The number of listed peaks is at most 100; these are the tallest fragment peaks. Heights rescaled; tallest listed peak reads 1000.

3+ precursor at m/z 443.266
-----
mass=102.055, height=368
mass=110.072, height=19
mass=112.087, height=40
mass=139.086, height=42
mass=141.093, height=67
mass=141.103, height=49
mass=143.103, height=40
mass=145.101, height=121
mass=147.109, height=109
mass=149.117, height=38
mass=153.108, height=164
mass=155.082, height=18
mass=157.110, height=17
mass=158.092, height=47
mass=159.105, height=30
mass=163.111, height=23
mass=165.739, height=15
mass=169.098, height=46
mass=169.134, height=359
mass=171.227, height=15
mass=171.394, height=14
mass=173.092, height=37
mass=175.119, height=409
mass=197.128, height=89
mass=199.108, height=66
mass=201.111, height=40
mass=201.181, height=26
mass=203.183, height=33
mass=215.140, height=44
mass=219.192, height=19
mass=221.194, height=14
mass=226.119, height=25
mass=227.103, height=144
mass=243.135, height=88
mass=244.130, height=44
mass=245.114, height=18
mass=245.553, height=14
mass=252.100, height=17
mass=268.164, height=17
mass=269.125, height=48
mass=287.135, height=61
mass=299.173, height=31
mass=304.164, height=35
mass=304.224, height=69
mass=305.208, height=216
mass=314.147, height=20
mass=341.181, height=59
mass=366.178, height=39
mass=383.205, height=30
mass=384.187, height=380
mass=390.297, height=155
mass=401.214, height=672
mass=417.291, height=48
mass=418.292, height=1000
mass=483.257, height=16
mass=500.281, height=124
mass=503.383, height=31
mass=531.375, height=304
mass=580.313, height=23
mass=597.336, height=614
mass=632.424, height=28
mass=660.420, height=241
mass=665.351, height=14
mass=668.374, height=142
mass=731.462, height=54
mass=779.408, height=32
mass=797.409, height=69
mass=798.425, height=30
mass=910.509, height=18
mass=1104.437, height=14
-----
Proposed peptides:
1) (+304.21)-IIEAPVPER (99%)
Modifications: an iTRAQ 8-plex tag on the N-terminus | Theoretical neutral mass: 1326.7814 Da | Intensity explained: 79% | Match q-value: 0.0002 | Organism: Capra hircus | Measured neutral mass: 1326.776 Da | Order taken from the database: none
Annotated peaks:
mz,ion
175.119,y1
304.164,y2
401.214,y3
201.111,y3²⁺
500.281,y4
597.336,y5
299.173,y5²⁺
668.374,y6
797.409,y7
910.509,y8
418.292,b1
531.375,b2
660.420,b3
731.462,b4
157.110,y1-H2O
158.092,y1-NH3
287.135,y2-NH3
383.205,y3-H2O
384.187,y3-NH3
483.257,y4-NH3
580.313,y5-NH3
779.408,y7-H2O
390.297,a1
503.383,a2
632.424,a3
141.103,internal AP-CO
169.098,internal AP
169.134,internal PV-CO
197.128,internal PV
199.108,internal PE-CO
215.140,internal IE-CO
227.103,internal PE
243.135,internal IE
268.164,internal APV
102.055,imm. E
112.087,imm. R-NH3

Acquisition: The sample originates from Capra hircus. Conditions of this sample: strain: Anhui white goat; material: ovary; itraq mix: prepubertal and pubertal ovaries. Enzymatic digestion was performed using trypsin. Data were collected on Q Exactive HF.